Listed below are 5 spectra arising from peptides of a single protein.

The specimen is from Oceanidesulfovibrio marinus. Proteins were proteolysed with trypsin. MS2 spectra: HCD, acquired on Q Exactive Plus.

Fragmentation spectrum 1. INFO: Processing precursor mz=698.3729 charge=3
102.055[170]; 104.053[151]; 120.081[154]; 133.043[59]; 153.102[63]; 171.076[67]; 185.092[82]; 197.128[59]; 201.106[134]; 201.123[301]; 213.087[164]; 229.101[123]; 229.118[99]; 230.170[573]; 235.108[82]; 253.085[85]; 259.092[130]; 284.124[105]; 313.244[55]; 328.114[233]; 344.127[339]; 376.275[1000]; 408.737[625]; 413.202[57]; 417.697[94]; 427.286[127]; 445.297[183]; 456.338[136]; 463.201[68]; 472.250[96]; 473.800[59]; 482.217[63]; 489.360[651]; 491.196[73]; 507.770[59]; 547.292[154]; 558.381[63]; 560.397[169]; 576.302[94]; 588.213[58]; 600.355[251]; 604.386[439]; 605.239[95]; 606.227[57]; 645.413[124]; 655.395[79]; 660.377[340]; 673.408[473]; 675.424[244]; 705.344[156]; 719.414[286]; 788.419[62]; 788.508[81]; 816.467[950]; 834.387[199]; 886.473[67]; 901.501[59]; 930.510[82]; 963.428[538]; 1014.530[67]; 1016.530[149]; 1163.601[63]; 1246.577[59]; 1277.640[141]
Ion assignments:
376.275,y_1
816.467,y_5
489.360,y_2
408.737,y_5++
230.170,intact tag
673.408,b_4
604.386,y_3
344.127,int. PMD
201.123,a_2
719.414,y_4
328.114,int. PDD
445.297,int. SK[TMT6plex]
213.087,int. PD
120.081,imm F
104.053,imm M
1016.530,b_7
1277.640,b_9
201.106,int. PM-CO
427.286,int. SK[TMT6plex]-H2O
645.413,a_4
229.101,int. PM
229.118,b_2
605.239,int. PMDFN
930.510,y_6
185.092,int. PD-CO
655.395,b_4-H2O
491.196,int. PMDF
1163.601,b_8
558.381,int. LSK[TMT6plex]
901.501,b_6
Putative IDs:
* DLSK[TMT6plex]PMDFNPDDIK[TMT6plex]: 99%

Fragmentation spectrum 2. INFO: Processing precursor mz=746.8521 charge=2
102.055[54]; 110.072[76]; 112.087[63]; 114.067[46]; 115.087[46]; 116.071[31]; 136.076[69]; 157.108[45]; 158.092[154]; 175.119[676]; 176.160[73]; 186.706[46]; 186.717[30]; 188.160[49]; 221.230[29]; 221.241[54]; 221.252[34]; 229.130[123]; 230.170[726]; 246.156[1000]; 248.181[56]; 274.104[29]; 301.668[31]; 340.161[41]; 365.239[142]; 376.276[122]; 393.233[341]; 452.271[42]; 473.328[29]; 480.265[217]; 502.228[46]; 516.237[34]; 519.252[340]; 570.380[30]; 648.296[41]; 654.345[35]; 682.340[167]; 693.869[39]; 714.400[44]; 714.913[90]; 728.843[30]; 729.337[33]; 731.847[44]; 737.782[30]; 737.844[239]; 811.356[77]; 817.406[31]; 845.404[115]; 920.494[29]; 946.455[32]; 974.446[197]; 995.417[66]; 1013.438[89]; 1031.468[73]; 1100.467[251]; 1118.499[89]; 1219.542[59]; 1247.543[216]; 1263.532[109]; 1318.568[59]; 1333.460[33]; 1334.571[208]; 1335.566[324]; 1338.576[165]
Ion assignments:
246.156,y_2
230.170,intact tag
175.119,y_1
393.233,b_1
519.252,y_5
1100.467,y_9
737.844,p-H2O++
480.265,b_2
1247.543,b_8
974.446,b_5
682.340,b_3
158.092,y_1-NH3
365.239,a_1
229.130,y_2-NH3
845.404,b_4
1118.499,b_7
1013.438,y_8
811.356,y_7
1031.468,b_6
136.076,imm Y
995.417,y_8-H2O
112.087,imm R-NH3
1219.542,a_8
1318.568,b_9
102.055,imm E
502.228,y_5-NH3
157.108,y_1-H2O
452.271,a_2
648.296,y_6
654.345,a_3
946.455,a_5
817.406,a_4
274.104,int. EGS
Putative IDs:
* [TMT6plex]-YSW[Oxidation]YEGSEAR: 90%

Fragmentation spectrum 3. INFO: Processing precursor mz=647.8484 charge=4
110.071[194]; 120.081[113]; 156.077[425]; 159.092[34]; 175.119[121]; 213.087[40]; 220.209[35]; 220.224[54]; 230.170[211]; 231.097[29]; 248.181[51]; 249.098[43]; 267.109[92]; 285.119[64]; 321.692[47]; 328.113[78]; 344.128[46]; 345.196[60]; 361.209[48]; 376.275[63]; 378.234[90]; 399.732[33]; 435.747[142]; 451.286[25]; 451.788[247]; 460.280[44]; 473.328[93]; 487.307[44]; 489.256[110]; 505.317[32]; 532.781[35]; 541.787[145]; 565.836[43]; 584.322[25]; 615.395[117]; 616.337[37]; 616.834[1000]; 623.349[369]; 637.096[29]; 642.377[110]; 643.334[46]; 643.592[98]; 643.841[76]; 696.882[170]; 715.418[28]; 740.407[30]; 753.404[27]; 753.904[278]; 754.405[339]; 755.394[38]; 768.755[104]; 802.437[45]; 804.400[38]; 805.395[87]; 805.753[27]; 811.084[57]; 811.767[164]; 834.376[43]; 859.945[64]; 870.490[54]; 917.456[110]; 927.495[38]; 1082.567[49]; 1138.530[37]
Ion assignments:
156.077,y_1
623.349,b_7++
754.405,b_9++ isotope
753.904,b_9++
451.788,b_4++
230.170,intact tag
110.071,imm H
696.882,b_8++
811.767,b_15+++
541.787,y_7++
435.747,y_5++
120.081,imm F
917.456,b_12++
642.377,y_3
768.755,b_14+++
643.592,p-NH3++++
267.109,y_2-H2O
378.234,y_4++
328.113,int. PDD
643.841,p-NH3++++ isotope
285.119,y_2
859.945,b_11++
345.196,b_1
870.490,y_5
1082.567,y_7
321.692,y_3++
344.128,int. PMD
802.437,b_10++
487.307,int. K[TMT6plex]E
565.836,b_6++
213.087,int. PD
927.495,int. PDDIK[TMT6plex]E
532.781,y_7-H2O++
715.418,int. DIK[TMT6plex]E
Putative IDs:
* [TMT6plex]-DLSK[TMT6plex]PMDFNPDDIK[TMT6plex]EH: 99%

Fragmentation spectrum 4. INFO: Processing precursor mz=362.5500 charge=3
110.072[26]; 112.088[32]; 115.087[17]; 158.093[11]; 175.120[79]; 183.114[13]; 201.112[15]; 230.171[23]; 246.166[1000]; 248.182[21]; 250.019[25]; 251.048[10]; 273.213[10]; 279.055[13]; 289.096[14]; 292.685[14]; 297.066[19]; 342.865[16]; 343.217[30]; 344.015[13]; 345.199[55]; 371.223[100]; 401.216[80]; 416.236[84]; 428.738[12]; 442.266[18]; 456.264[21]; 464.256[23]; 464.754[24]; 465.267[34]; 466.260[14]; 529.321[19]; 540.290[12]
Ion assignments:
371.223,y_6++
416.236,b_2
401.216,y_3
175.120,y_1
345.199,b_1
112.088,imm R-NH3
343.217,b_4++
230.171,intact tag
456.264,b_6++
529.321,b_3
201.112,y_3++
540.290,y_4-NH3
158.093,y_1-NH3
Putative IDs:
* [TMT6plex]-DALRPER: 90%

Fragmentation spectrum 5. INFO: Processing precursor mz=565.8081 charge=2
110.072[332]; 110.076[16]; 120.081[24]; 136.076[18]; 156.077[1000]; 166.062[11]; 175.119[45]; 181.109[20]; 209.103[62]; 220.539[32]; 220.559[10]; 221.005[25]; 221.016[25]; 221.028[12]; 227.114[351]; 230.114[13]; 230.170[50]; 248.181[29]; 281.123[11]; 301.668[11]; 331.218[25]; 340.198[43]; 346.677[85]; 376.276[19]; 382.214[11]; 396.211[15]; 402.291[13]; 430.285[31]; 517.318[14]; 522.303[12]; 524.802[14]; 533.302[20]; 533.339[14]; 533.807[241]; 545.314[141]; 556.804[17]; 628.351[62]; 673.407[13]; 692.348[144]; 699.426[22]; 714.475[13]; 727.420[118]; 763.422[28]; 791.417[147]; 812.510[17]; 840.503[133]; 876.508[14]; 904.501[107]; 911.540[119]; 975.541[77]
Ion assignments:
156.077,y_1
227.114,y_2
110.072,imm H
533.807,p-CH4SO++
791.417,b_5
692.348,b_4
545.314,b_3
840.503,b_6-CH4SO
911.540,b_7-CH4SO
727.420,b_5-CH4SO
904.501,b_6
975.541,b_7
209.103,y_2-H2O
628.351,b_4-CH4SO
230.170,intact tag
340.198,y_3
430.285,b_2
763.422,a_5
331.218,b_1
556.804,p-H2O++
876.508,a_6
517.318,a_3
402.291,a_2
522.303,y_5-CH4SO
Putative IDs:
* [TMT6plex]-TVDM[Oxidation]VLAH: 99%

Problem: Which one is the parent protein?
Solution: Periplasmic [NiFe] hydrogenase large subunit (DQK91_07035, A0A6P1ZIP9).

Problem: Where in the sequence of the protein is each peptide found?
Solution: DALRPER (235-241), DLSKPMDFNPDDIK (310-323), DLSKPMDFNPDDIKEH (310-325), YSWYEGSEAR (328-337), TVDMVLAH (392-399).

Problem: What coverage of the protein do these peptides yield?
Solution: The coverage comes to 41 of 554 residues, or 7%.